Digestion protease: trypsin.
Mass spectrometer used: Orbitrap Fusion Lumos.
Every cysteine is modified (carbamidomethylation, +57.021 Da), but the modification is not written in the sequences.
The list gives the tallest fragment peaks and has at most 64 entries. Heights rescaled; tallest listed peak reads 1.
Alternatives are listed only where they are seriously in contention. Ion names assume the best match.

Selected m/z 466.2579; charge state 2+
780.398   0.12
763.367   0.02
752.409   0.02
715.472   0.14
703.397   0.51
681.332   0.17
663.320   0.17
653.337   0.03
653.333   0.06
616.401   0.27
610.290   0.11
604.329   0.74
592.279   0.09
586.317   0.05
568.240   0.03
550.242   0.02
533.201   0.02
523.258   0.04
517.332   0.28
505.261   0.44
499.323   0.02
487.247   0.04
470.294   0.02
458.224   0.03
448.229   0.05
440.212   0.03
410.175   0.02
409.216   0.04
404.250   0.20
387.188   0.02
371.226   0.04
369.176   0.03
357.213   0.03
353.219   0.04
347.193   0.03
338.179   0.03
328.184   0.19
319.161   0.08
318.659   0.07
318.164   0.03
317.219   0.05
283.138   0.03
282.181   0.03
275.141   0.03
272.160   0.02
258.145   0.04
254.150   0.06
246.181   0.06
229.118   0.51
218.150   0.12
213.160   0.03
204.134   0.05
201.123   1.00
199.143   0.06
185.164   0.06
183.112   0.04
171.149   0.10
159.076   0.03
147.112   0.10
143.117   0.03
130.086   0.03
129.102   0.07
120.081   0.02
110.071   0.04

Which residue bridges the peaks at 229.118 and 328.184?
Spacing 99.066 -> valine (V), residue mass 99.068.

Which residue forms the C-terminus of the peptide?
Lysine [K].

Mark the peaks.
147.112	y1 +K
218.150	y2 +A
347.193	y3 +E
505.261	y5 +GT
604.329	y6 +V
703.397	y7 +V
229.118	b2 +DL
328.184	b3 +V
129.102	y1-H2O
130.086	y1-NH3
487.247	y5-H2O
586.317	y6-H2O
201.123	a2
159.076	int GT
171.149	int VV-CO
185.164	int LV-CO
199.143	int VV
213.160	int LV
258.145	int VGT
357.213	int VVGT
387.188	int VGTE

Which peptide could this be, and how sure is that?
DLVVGTEAK
Est. probability: 0.99

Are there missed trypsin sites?
There are none.

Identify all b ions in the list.
b2 and b3.